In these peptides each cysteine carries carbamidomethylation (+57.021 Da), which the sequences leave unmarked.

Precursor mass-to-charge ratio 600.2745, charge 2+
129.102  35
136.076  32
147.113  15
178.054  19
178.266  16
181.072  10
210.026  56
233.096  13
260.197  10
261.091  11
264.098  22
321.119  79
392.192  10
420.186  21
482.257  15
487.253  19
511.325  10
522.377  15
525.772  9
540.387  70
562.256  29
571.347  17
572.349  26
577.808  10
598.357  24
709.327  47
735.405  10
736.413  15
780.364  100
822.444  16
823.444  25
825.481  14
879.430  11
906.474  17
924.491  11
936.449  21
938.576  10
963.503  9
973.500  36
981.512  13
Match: (carb)-GYGVAFSNGER
ID confidence: 85%
Close rivals: nothing close
PTMs: carbamylation on the N-terminus
Monoisotopic mass: 1198.5367 Da
Error: -1.9 ppm
Share of listed intensity explained: 39%
Backbone bonds with an ion: 5 of 10
From protein: Cytochrome P450 2A12 (Cyp2a12, P56593)
Position in protein: 112-122
Taxon: Mus musculus
Residues whose order the peaks leave open: G1-Y2, S7-R11
Peak labels: 562.26 = y5 | 709.33 = y6 | 780.36 = y7 | 879.43 = y8 | 936.45 = y9 | 264.10 = b2 | 321.12 = b3 | 420.19 = b4 | 392.19 = a4 | 136.08 = imm. Y

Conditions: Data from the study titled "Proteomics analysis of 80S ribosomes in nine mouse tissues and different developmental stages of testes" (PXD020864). The sample was obtained from Mus musculus. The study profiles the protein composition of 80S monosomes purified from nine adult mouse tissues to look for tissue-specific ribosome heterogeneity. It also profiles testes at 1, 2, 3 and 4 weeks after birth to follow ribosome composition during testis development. Experimental condition: material: liver; time: adult; extract: 80S ribosome (monosome) proteins. The protease here was trypsin. Acquisition details: instrument Orbitrap Fusion Lumos, fragmentation HCD.